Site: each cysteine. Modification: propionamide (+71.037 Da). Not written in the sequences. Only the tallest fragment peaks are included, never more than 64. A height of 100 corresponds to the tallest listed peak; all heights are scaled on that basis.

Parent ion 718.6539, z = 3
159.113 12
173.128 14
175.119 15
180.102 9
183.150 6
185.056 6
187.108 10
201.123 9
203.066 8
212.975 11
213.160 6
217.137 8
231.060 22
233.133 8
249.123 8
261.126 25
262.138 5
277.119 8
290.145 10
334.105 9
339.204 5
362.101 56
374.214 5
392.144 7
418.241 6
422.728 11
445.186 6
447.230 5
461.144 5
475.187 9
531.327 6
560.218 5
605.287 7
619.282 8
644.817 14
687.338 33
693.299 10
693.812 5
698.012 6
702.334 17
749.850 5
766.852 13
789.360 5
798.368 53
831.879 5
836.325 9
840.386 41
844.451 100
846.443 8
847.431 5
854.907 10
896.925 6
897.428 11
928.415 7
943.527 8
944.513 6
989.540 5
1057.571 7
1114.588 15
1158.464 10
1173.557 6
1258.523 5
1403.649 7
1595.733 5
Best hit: DDMIFEDCGNVPSELKDR (confidence 99%)
Elemental formula: C89H140N24O34S2 | Theoretical neutral mass: 2152.9405 Da | Precursor error: -0.3 ppm | Matched intensity: 55% | Bonds covered: 14 of 17 | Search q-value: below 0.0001
Ion assignments: 175.119 is y1 | 203.066 is a2 | 231.060 is b2 | 249.123 is FE-CO internal | 277.119 is FE internal | 290.145 is y2 | 334.105 is a3 | 362.101 is b3 | 392.144 is FED internal | 418.241 is y3 | 422.728 is y7^2 | 445.186 is CGNV internal | 461.144 is DCGN internal | 475.187 is b4 | 531.327 is y4 | 644.817 is y11^2 | 693.812 is y12-NH3^2 | 702.334 is y12^2 | 766.852 is y13^2 | 831.879 is y14-NH3^2 | 840.386 is y14^2 | 844.451 is y7 | 896.925 is y15^2 | 897.428 is y15^2 13C | 943.527 is y8 | 1057.571 is y9 | 1114.588 is y10 | 1403.649 is y12
Probably mixed in: SVIM[+15.9949]LPLGAVDDGEHSQNEK (3+), giving 187.108 is b2 | 605.287 is y5 | 928.415 is y8 | 1158.464 is y10 | 1595.733 is y15

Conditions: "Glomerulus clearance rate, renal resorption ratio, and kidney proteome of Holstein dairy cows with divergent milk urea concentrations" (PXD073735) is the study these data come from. The biological source of the sample is Bos taurus. Conditions of this sample: strain: German Holstein; material: kidney cortex and medulla; medium: total mixed ration, 15% crude protein. Digested with trypsin. MS/MS acquired on Q Exactive HF.